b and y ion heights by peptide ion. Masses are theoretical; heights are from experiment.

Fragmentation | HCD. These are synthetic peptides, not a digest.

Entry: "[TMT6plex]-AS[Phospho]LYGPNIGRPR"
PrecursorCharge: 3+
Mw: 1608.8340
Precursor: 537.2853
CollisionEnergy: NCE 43
mz_values: [1029.559,866.495,809.474,801.375,712.421,571.825,515.283,485.294,468.206,433.751,428.273,405.241,356.714,301.207,299.693,272.172,243.151,175.119]
intensity_values: [9,23,19,8,15,7,21,35,14,48,4,44,4,71,16,95,5,100]
annotation: ["y9","y8","y7","b5","y6","y10++","y9++","y4","b2","y8++","y3","y7++","y6++","b1","y5++","y2","y4++","y1"]

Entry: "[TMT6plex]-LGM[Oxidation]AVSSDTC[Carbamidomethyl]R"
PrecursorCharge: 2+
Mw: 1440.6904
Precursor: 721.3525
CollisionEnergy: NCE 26
mz_values: [1267.586,1107.555,1099.451,1042.429,1006.508,895.394,891.481,824.357,804.449,725.288,717.417,638.256,618.348,551.224,547.311,436.197,400.276,343.254,335.150,175.119]
intensity_values: [6,7,17,3,61,7,3,5,6,12,16,3,4,3,4,100,4,22,3,16]
annotation: ["b10","b9","y10","y9","b8","y8","b7","y7","b6","y6","b5","y5","b4","y4","b3","y3","b2","b1","y2","y1"]

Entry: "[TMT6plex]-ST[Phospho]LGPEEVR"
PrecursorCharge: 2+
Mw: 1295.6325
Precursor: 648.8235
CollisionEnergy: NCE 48
mz_values: [799.431,686.347,668.322,629.325,403.230,317.202,274.187,175.119]
intensity_values: [7,13,6,7,16,21,80,100]
annotation: ["y7","y6","b4","y5","y3","b1","y2","y1"]

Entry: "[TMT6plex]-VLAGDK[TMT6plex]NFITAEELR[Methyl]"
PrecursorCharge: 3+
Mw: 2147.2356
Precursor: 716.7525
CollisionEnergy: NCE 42
mz_values: [1106.584,992.541,924.019,910.509,859.498,853.967,845.473,818.449,794.977,759.458,732.425,708.934,685.408,652.392,631.341,578.858,570.381,560.304,521.837,513.360,442.323,431.261,329.239,302.219,216.134,189.135]
intensity_values: [4,4,4,8,7,4,8,4,4,6,17,8,17,16,5,19,4,2,6,12,24,12,64,74,2,100]
annotation: ["y9","y8","b13++","y14++","b12++","y13++","y7","y12++","b11++","b10++","y10++","b9++","b5","b8++","y5","b7++","b4","y4","b6++","b3","b2","y3","b1","y2","y3++","y1"]

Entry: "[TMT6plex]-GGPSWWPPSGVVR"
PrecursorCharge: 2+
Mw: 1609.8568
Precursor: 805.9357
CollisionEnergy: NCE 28
mz_values: [1436.752,1337.684,1324.680,1267.658,1170.605,1083.573,900.457,897.494,714.377,711.415,614.362,528.298,344.213,287.192,274.187,175.119]
intensity_values: [10,7,6,10,4,8,92,28,49,100,10,15,22,11,3,30]
annotation: ["b12","b11","y12","y11","y10","y9","b6","y8","b5","y7","y6","b4","b2","b1","y2","y1"]